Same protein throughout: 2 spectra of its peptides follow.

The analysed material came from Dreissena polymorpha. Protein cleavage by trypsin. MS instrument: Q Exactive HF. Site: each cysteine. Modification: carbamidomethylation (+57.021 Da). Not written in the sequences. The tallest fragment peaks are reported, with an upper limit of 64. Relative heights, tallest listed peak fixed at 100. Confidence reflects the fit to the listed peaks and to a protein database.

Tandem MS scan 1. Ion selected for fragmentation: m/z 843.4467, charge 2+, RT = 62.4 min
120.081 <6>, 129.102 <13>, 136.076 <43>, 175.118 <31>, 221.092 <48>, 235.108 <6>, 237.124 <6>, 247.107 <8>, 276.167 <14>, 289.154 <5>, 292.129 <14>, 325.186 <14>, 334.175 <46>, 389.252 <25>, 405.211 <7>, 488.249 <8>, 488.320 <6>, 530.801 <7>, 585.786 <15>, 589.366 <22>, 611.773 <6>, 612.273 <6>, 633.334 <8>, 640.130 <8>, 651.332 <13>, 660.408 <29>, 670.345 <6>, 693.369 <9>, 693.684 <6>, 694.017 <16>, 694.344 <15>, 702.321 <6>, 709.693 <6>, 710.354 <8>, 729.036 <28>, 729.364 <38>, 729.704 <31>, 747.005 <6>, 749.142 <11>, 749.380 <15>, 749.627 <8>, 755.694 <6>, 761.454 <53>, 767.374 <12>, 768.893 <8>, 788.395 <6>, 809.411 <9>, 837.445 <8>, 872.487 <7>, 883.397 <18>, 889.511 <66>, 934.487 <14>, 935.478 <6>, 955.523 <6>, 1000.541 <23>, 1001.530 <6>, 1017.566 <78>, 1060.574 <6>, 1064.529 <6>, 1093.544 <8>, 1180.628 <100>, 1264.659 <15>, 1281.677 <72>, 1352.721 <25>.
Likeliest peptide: YGLATYQQTATVLTR
How sure: 99%
Ion assignments:
175.118: y1+
276.167: y2+
389.252: y3+
488.320: y4+
589.366: y5+
660.408: y6+
761.454: y7+
889.511: y8+
1017.566: y9+
1180.628: y10+
1281.677: y11+
1352.721: y12+
221.092: b2+
334.175: b3+
405.211: b4+
872.487: y8-NH3+
1000.541: y9-NH3+
1264.659: y11-NH3+
488.249: b5-H2O+
292.129: int YQ
136.076: immonium Y

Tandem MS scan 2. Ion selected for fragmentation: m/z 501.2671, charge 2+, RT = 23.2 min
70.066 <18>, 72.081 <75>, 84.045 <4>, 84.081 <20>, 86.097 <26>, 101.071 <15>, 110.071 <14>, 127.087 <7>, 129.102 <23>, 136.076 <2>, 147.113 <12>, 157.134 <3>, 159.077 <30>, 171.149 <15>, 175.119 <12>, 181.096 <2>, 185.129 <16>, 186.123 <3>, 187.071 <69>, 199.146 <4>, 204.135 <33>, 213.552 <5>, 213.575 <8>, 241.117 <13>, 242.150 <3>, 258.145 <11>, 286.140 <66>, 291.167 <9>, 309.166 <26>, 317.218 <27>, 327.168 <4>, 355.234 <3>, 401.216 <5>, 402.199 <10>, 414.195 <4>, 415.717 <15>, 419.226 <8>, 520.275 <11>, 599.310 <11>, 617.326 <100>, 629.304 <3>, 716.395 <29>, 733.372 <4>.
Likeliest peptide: DAVVPTQSGK
How sure: 99%
Ion assignments:
147.113: y1+
204.135: y2+
291.167: y3+
419.226: y4+
520.275: y5+
617.326: y6+
309.166: y6++
716.395: y7+
187.071: b2+
286.140: b3+
129.102: y1-H2O+
186.123: y2-H2O+
401.216: y4-H2O+
402.199: y4-NH3+
599.310: y6-H2O+
159.077: a2+
258.145: a3+
171.149: int VV-CO
199.146: int VV
327.168: int PTQ
70.066: immonium P
72.081: immonium V
84.045: immonium Q-NH3
84.081: immonium K-NH3
101.071: immonium Q

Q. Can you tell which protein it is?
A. Transglutaminase-like domain-containing protein (DPMN_165243, A0A9D4EVQ6).

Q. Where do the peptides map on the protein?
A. DAVVPTQSGK (379-388), YGLATYQQTATVLTR (978-992).

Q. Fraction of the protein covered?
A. covered=25; length=1299 residues; coverage=2%